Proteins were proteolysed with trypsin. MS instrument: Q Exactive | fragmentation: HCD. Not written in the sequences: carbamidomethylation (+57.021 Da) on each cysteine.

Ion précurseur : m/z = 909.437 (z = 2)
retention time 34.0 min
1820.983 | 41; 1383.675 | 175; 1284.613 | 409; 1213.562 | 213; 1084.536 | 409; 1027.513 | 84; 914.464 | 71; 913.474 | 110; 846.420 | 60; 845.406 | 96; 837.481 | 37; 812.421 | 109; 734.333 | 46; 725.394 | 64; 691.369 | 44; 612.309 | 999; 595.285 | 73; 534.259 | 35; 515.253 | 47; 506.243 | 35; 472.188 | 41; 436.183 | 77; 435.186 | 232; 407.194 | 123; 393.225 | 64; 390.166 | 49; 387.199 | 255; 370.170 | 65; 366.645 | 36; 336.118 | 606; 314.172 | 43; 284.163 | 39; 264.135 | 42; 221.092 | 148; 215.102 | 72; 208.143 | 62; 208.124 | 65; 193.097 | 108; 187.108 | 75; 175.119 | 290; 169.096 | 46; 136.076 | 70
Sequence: GYDVVAEGNTSIPQPDR
Confidence in the match: firm
Other contenders: none
Modified residues: none
Chemical formula: C77H120N22O29
Intensity explained: 81%
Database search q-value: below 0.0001
Stretches of unproven order: G1-Y2, A6-E7, P15-D16
What each peak is:
1820.983 | 41 = unknown; 1383.675 | 175 = y13; 1284.613 | 409 = y12; 1213.562 | 213 = unknown; 1084.536 | 409 = y10; 1027.513 | 84 = y9; 914.464 | 71 = unknown; 913.474 | 110 = y8; 846.420 | 60 = unknown; 845.406 | 96 = unknown; 837.481 | 37 = unknown; 812.421 | 109 = y7; 734.333 | 46 = b7; 725.394 | 64 = y6; 691.369 | 44 = unknown; 612.309 | 999 = y5; 595.285 | 73 = y5-NH3; 534.259 | 35 = b5; 515.253 | 47 = y4; 506.243 | 35 = unknown; 472.188 | 41 = unknown; 436.183 | 77 = unknown; 435.186 | 232 = b4; 407.194 | 123 = a4; 393.225 | 64 = unknown; 390.166 | 49 = unknown; 387.199 | 255 = y3; 370.170 | 65 = y3-NH3; 366.645 | 36 = unknown; 336.118 | 606 = b3; 314.172 | 43 = internal-DVV; 284.163 | 39 = unknown; 264.135 | 42 = unknown; 221.092 | 148 = b2; 215.102 | 72 = internal-DV; 208.143 | 62 = unknown; 208.124 | 65 = unknown; 193.097 | 108 = a2; 187.108 | 75 = internal-DV-CO; 175.119 | 290 = y1; 169.096 | 46 = unknown; 136.076 | 70 = Y immonium